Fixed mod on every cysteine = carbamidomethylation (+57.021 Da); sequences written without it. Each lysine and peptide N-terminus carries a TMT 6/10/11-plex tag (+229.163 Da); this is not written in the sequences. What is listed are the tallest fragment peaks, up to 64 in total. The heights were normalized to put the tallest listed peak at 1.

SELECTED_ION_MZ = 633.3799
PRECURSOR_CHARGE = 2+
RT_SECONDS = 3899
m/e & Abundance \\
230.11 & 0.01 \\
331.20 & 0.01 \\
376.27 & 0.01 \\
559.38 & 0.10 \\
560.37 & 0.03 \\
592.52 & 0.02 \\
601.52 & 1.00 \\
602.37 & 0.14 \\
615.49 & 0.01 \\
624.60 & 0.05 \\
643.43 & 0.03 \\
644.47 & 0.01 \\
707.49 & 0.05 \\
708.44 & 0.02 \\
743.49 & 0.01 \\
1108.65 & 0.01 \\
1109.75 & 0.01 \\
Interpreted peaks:
mz,ion
376.27,y1
707.49,y4
559.38,b3
743.49,b5
624.60,precursor-H2O^2
560.37,b3+i
708.44,y4+i
Best hit: TIDALM[Oxidation]K
Estimated probability: 0.90
Theoretical neutral mass: 1264.7467 Da
Precursor error: -1.1 ppm
Intensity explained: 18%
Cleavages seen: 3 of 6
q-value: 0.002
Organism: Synechococcus elongatus
Observed mass: 1264.745 Da
Residues whose order the peaks leave open: T1-D3, A4-L5

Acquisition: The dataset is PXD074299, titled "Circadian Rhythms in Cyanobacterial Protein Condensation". The sample was sourced from Synechococcus elongatus PCC 7942 = FACHB-805. Experimental condition: strain: PCC 7942; time: dusk; extract: soluble supernatant fraction. The sample was digested using trypsin. Peptides were fragmented with CID and the spectra were recorded on Orbitrap Fusion Lumos. Fragment m/z values are accurate only to about 0.5.